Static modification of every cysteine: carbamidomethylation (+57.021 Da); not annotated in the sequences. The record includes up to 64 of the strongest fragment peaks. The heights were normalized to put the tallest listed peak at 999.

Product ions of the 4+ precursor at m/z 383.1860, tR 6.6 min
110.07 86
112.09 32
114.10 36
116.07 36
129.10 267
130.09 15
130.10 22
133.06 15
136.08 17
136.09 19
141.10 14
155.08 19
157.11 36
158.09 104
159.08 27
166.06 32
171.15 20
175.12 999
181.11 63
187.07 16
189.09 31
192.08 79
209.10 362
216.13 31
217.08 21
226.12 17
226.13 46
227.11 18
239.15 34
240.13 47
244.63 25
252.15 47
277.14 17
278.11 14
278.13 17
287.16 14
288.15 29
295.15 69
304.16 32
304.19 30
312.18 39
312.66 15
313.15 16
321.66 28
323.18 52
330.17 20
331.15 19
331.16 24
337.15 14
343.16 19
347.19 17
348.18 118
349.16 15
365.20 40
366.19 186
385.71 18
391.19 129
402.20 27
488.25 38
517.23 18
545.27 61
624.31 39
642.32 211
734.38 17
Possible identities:
  SKDADDQKPGPSER: high, 99%
PTMs: none; Explained intensity: 49%; Source protein: Scaffold attachment factor B1 (Safb, D3YXK2); Organism: Mus musculus; Order taken from the database: S1-K2, D6-Q7
Fragment annotation: 112.09 -> imm(R-NH3), 155.08 -> internal-PG, 157.11 -> y(1)-H2O, 158.09 -> y(1)-NH3, 159.08 -> internal-DA-CO, 175.12 -> y(1), 187.07 -> internal-DA, 189.09 -> internal-SE-CO, 216.13 -> b(2), 217.08 -> internal-SE, 244.63 -> y(4)++, 304.16 -> y(2), 312.66 -> y(6)-H2O++, 313.15 -> b(3)-H2O, 321.66 -> y(6)++, 331.16 -> b(3), 385.71 -> y(7)++, 391.19 -> y(3), 402.20 -> b(4), 488.25 -> y(4), 517.23 -> b(5), 545.27 -> y(5), 624.31 -> y(6)-H2O, 642.32 -> y(6)

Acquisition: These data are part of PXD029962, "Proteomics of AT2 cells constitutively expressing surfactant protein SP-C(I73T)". The sample material stems from Mus musculus. Recorded for this sample: strain: C57BL/6J; material: isolated lung alveolar type 2 cells; genotype: Sftpc I73T knock-in (I73T/CreERT). Proteins were cut into peptides with trypsin. Spectra from Q Exactive HF, fragmentation method HCD.